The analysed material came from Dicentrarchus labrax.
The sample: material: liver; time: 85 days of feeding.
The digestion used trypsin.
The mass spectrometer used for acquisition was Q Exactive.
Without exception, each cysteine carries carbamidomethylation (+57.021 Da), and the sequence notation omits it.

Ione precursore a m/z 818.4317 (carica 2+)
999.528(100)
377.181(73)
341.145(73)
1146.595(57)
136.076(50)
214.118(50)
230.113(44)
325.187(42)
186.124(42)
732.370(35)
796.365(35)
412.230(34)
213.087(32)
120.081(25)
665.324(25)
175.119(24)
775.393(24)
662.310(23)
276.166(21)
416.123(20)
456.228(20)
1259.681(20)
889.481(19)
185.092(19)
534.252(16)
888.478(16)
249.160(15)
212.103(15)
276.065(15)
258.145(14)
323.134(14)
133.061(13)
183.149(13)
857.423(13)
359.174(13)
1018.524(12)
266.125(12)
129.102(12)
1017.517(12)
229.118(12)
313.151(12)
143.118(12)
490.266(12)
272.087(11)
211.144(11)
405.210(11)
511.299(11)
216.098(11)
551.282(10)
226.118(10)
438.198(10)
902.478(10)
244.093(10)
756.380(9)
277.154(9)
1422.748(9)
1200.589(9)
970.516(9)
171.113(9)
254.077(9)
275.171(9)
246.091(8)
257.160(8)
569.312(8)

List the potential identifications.
NVYIFPGIPSLMER
Probability correct: 0.99

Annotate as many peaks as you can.
120.08 immonium F, 136.08 immonium Y, 175.12 y1, 186.12 a2, 214.12 b2, 359.17 b3-H2O, 377.18 b3, 490.27 b4, 732.37 y6, 902.48 y8, 999.53 y9, 1146.60 y10, 1259.68 y11, 1422.75 y12

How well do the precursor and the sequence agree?
The m/z calculates to 818.4318, so the error is -0.1 ppm.